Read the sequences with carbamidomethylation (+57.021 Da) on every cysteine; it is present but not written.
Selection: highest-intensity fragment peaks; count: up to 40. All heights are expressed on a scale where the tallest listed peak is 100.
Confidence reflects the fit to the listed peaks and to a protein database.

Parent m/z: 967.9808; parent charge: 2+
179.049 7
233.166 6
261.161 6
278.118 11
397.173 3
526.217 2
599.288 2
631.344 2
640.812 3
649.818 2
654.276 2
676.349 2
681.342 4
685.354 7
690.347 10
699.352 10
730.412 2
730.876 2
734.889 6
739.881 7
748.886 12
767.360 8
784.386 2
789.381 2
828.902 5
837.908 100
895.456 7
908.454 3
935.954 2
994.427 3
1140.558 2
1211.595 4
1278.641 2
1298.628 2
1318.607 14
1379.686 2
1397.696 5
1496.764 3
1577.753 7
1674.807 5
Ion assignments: 179.049 -> y1; 233.166 -> a2; 261.161 -> b2; 278.118 -> y2; 397.173 -> internal PPSD; 526.217 -> internal PPSDE; 654.276 -> internal PPSDEQ; 789.381 -> y15++; 828.902 -> y16-H2O++; 837.908 -> y16++; 908.454 -> y9; 1278.641 -> y12; 1577.753 -> y15; 1674.807 -> y16
Candidates:
* IFPPSDEQLKSGTASVVC [fairly confident]
Mods: only the fixed ones; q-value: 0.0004; Measured neutral mass: 1933.947 Da; Termini: one end was not made by the enzyme

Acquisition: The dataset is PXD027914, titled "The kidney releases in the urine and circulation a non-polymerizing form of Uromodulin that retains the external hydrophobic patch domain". Organism(s): Homo sapiens. Cleavage enzyme: chymotrypsin. Tandem mass spectra were obtained by HCD.